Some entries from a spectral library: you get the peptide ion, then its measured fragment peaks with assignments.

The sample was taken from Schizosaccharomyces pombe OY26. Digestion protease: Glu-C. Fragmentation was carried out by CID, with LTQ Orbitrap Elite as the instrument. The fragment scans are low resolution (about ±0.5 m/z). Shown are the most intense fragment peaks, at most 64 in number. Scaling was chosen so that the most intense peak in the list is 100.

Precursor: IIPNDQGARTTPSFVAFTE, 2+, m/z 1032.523
431.13 2.1
449.24 3.9 <y4-H2O+>
484.30 2.0
566.11 2.6 <y5+>
622.76 2.6
628.63 2.0
636.63 2.0
649.32 2.1
663.39 2.4 <b6-H2O+>
672.50 4.5
678.06 2.7
686.13 2.1
686.78 7.4
713.04 7.4
714.24 2.4
721.99 22.9
733.48 2.4
750.57 2.9
778.01 6.2
781.49 5.0 <a8+>
786.59 9.0
795.50 21.3
828.58 4.0
835.89 2.6
837.31 14.6
846.10 8.3
851.95 5.3
893.59 4.4
897.36 14.4 <y8+>
898.35 5.7 <y8+ isotope>
901.61 4.8
909.38 2.1
910.62 19.5 <y17-H2O++>
911.64 3.8
918.94 2.0
919.77 100.0 <y17++>
921.07 2.6
923.31 4.6
924.34 2.5
941.39 7.5
942.40 3.8
950.48 3.5
959.49 3.4
1150.47 2.2 <b11-NH3+>
1167.51 17.1 <b11+>
1168.55 7.7 <b11+ isotope>
1255.48 3.3 <y11+>
1256.61 2.5 <y11+ isotope>
1272.54 3.7
1273.49 2.4
1371.54 9.3
1372.83 9.9
1383.61 2.9 <y13+>
1442.63 5.7
1443.63 5.1
1498.70 3.7 <b14+>
1512.62 2.5
1589.85 2.2
1597.83 4.5 <b15+>
1598.75 4.4 <b15+ isotope>
1668.80 3.3 <b16+>
1669.71 2.7 <b16+ isotope>
1837.88 3.6 <y17+>
1838.86 3.0 <y17+ isotope>
Probability correct: 99%